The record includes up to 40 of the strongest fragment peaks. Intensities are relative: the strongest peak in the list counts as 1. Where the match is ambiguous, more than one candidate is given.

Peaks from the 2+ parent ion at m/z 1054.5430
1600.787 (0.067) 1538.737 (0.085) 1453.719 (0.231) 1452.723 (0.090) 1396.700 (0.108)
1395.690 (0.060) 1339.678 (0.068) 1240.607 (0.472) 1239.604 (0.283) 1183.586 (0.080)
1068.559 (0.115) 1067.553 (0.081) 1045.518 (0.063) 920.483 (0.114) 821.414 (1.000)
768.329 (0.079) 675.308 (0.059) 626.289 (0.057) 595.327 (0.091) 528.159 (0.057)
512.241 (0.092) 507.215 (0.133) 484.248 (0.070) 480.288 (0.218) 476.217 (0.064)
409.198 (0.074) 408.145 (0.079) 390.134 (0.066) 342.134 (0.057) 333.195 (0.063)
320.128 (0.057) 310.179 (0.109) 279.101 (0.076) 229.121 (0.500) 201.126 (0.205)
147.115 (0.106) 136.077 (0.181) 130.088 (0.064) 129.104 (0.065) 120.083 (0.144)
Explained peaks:
* 147.115 = y1 +K
* 409.198 = y3 +MM
* 1538.737 = y13
* 129.104 = y1-H2O
* 130.088 = y1-NH3
* 1045.518 = precursor-H2O²⁺
Proposed peptide: AGINTIVELTDRTEADMMK 0.60 / anything else 0.40
Precursor neutral mass: 2107.071 Da

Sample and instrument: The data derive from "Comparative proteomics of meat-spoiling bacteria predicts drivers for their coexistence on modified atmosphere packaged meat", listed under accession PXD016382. The sample: material: bacterial cells; medium: meat simulation medium; time: exponential growth phase. Proteolysis was carried out with trypsin. Fragmentation was carried out by HCD, with Q Exactive HF-X as the instrument.